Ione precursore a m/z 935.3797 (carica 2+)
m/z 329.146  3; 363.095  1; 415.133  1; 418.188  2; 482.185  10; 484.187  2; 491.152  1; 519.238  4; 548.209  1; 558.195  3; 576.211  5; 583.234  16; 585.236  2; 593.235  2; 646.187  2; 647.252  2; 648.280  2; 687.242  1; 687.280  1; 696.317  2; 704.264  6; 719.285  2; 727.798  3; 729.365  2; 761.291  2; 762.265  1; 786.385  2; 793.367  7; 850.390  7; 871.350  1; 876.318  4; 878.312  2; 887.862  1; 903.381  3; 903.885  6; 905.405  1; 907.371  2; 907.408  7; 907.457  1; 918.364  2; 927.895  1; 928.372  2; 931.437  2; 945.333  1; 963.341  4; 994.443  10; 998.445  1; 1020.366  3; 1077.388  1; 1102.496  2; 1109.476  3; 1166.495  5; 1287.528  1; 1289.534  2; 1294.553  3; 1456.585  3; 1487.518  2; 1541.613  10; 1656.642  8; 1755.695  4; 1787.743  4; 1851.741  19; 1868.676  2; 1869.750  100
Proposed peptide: GGVDSC[+57.0215]QGDSGGPLTC[+57.0215]M[+15.9949]R
How sure: 0.99
Monoisotopic mass: 1868.7451 Da
Precursor mass error: -0.2 ppm
Cleavages seen: 14 of 17
Order not shown by the fragments: C16-R18
Peak assignments:
m/z 329.146  3 [b4]; 363.095  1 [int. DSC[+57.0215]]; 415.133  1 [none]; 418.188  2 [y3-CH4SO]; 482.185  10 [y3]; 484.187  2 [none]; 491.152  1 [int. DSC[+57.0215]Q]; 519.238  4 [y4-CH4SO]; 548.209  1 [none]; 558.195  3 [b6-H2O]; 576.211  5 [b6]; 583.234  16 [y4]; 585.236  2 [none]; 593.235  2 [none]; 646.187  2 [none]; 647.252  2 [none]; 648.280  2 [none]; 687.242  1 [b7-NH3]; 687.280  1 [none]; 696.317  2 [y5]; 704.264  6 [b7]; 719.285  2 [y13-NH3++]; 727.798  3 [y13++]; 729.365  2 [none]; 761.291  2 [b8]; 762.265  1 [none]; 786.385  2 [none]; 793.367  7 [y6]; 850.390  7 [y7]; 871.350  1 [none]; 876.318  4 [b9]; 878.312  2 [none]; 887.862  1 [none]; 903.381  3 [p-CH4SO++]; 903.885  6 [none]; 905.405  1 [none]; 907.371  2 [none]; 907.408  7 [y8]; 907.457  1 [none]; 918.364  2 [none]; 927.895  1 [none]; 928.372  2 [none]; 931.437  2 [none]; 945.333  1 [b10-H2O]; 963.341  4 [b10]; 994.443  10 [y9]; 998.445  1 [none]; 1020.366  3 [b11]; 1077.388  1 [b12]; 1102.496  2 [y11-CH4SO]; 1109.476  3 [y10]; 1166.495  5 [y11]; 1287.528  1 [b14]; 1289.534  2 [none]; 1294.553  3 [y12]; 1456.585  3 [none]; 1487.518  2 [none]; 1541.613  10 [y14]; 1656.642  8 [y15]; 1755.695  4 [y16]; 1787.743  4 [none]; 1851.741  19 [none]; 1868.676  2 [none]; 1869.750  100 [p]

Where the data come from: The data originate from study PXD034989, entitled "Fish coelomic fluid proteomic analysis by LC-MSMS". Proteins were digested with trypsin. The peptides were measured on timsTOF Pro.